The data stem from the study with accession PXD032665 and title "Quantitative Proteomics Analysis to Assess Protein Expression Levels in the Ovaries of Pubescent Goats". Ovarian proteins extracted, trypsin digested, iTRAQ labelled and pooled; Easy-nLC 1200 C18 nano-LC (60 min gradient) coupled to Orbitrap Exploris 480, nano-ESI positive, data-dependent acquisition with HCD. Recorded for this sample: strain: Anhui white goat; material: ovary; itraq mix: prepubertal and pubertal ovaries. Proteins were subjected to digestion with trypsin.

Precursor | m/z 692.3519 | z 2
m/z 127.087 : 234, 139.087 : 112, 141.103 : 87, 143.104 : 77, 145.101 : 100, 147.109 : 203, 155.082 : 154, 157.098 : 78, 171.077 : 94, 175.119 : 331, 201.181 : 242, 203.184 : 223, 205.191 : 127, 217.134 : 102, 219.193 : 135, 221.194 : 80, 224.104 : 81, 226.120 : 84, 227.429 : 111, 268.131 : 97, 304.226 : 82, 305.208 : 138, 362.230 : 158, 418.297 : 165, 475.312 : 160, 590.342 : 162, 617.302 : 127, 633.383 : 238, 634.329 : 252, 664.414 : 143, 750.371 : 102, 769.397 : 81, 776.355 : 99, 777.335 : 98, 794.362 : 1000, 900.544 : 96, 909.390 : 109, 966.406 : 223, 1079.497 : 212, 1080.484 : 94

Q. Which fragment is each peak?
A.
175.119 y1
634.329 y5
794.362 y6
909.390 y7
966.406 y8
418.297 b1
475.312 b2
590.342 b3
750.371 b4
617.302 y5-17
776.355 y6-18
777.335 y6-17

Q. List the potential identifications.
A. [iTRAQ8plex]-IGN[Deamidated]C[Carbamidomethyl]PFSQR
Conf.: 0.99
Also possible: none in contention

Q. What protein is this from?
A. Chloride intracellular channel protein (CLIC6, A0A452EVK4), residues 432 to 440; number of other genes with the same peptide: 11.

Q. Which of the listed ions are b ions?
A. b1, b2, b3 and b4.